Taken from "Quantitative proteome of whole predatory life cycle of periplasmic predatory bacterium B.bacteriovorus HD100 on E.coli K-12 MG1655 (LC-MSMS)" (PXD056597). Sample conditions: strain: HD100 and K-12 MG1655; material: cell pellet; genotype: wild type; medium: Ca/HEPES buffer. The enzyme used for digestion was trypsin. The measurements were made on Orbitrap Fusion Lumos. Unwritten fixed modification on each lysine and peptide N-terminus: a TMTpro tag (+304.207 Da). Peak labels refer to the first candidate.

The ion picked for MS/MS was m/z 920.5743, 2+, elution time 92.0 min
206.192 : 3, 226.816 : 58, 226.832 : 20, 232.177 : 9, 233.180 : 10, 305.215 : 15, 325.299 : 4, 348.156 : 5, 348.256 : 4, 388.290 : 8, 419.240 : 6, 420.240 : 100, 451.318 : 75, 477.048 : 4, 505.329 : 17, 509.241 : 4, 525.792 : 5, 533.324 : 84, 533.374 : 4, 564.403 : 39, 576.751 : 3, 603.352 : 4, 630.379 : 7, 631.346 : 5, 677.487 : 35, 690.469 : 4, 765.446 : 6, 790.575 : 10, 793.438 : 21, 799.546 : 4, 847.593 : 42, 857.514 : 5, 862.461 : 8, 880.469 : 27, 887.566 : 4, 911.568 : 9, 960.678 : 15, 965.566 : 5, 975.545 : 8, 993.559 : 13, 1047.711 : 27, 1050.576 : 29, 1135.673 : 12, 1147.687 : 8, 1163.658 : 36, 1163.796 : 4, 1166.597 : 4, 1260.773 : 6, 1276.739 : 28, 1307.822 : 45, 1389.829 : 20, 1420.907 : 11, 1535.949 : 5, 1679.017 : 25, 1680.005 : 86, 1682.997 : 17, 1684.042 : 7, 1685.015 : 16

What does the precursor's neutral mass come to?
Result 1839.134 Da; calc: (m/z − 1.00728) × 2.

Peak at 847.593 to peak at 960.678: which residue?
It works out to 113.085, which fits leucine or isoleucine (L/I) (residue mass 113.084).

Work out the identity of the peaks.
y(1) +K (451.318), y(2) +L (564.403), y(3) +L (677.487), y(4) +L (790.575), y(5) +G (847.593), y(6) +L (960.678), y(7) +S (1047.711), y(9) +PY (1307.822), y(10) +L (1420.907), b(1) +D (420.240), b(2) +L (533.324), b(3) +P (630.379), b(4) +Y (793.438), b(5) +S (880.469), b(6) +L (993.559), b(7) +G (1050.576), b(8) +L (1163.658), b(9) +L (1276.739), b(10) +L (1389.829), b(5)-H2O (862.461), b(6)-H2O (975.545), a(2) (505.329), a(4) (765.446), a(6) (965.566), a(8) (1135.673), parent-H2O(2+) (911.568), int PYS (348.156), int PYSLGL (631.346), cleaved tag (305.215)

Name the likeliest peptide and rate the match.
#1 DLPYSLGLLLK, probability 0.99

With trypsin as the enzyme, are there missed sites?
No missed cleavages.